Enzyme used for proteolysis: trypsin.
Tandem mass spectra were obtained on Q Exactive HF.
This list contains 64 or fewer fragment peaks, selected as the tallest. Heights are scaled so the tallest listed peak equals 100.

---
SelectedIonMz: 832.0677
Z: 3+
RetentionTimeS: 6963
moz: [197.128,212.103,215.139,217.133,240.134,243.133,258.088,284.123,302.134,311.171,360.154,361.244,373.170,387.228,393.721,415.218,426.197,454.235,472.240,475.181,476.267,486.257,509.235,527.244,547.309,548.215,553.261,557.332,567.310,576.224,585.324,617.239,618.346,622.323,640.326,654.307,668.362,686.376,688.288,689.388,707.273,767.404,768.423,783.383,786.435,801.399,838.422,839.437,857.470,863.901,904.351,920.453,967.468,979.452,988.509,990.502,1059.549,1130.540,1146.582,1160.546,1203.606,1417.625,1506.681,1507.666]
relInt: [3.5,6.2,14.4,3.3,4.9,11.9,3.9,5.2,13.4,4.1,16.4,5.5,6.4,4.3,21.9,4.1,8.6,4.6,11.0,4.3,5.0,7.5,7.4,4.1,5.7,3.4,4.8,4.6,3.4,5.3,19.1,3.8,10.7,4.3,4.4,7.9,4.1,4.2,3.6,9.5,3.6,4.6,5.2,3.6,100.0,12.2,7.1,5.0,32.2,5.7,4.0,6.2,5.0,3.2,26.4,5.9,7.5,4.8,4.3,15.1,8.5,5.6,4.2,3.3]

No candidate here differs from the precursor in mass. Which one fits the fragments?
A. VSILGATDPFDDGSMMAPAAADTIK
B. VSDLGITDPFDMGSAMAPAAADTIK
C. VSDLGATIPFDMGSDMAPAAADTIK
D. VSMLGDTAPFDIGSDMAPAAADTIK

VSDLGITDPFDMGSAMAPAAADTIK (B). Matched b and y ions stand at 10 for A, 20 for B, 13 for C and 10 for D.

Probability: 99%
Ion assignments:
786.44	y8
857.47	y9
988.51	y10
393.72	y8^2
585.32	b6
360.15	DPF internal
1160.55	b11
215.14	IT internal
302.13	b3
801.40	b8
472.24	b5
618.35	y6
689.39	y7
426.20	PAAAD internal
1203.61	y13
1059.55	y11
373.17	SDLG internal
547.31	y5
1417.63	b14-H2O
361.24	y3
284.12	b3-H2O
768.42	y8-H2O
476.27	y4
240.13	APA internal
557.33	a6
475.18	DPFD internal
1146.58	y12
686.38	b7
1506.68	b15
415.22	b4
311.17	APAA internal
527.24	PAAADT internal
668.36	b7-H2O
783.38	b8-H2O
197.13	IT-H2O internal
548.22	PFDMG internal
567.31	b6-H2O